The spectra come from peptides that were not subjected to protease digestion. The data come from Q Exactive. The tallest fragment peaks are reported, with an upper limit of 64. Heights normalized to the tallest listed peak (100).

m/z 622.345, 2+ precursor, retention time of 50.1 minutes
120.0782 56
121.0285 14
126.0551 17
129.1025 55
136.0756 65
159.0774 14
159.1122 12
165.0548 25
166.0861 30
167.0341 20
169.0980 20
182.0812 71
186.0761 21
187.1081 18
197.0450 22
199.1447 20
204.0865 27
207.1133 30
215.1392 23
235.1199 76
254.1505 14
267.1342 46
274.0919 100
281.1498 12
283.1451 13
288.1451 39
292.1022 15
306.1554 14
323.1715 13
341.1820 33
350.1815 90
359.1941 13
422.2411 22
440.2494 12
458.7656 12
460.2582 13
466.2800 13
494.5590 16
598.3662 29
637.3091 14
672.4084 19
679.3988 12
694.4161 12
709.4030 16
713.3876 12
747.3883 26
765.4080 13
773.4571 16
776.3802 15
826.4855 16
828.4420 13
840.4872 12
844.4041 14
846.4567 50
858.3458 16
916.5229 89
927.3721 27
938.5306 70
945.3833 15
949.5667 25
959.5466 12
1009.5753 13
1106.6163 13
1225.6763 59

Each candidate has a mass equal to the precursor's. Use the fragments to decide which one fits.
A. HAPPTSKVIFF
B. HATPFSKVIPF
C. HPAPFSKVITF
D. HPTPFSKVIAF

HPAPFSKVITF, listed as C.

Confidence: 0.99
Fragment matches:
120.0782 → F immonium
166.0861 → y1
235.1199 → b2
267.1342 → y2
288.1451 → b3-18
306.1554 → b3
460.2582 → int PFSK
637.3091 → b6
672.4084 → int PFSKVI
694.4161 → y6
747.3883 → b7-18
765.4080 → b7
846.4567 → b8-18
938.5306 → y8
959.5466 → b9-18
1009.5753 → y9
1106.6163 → y10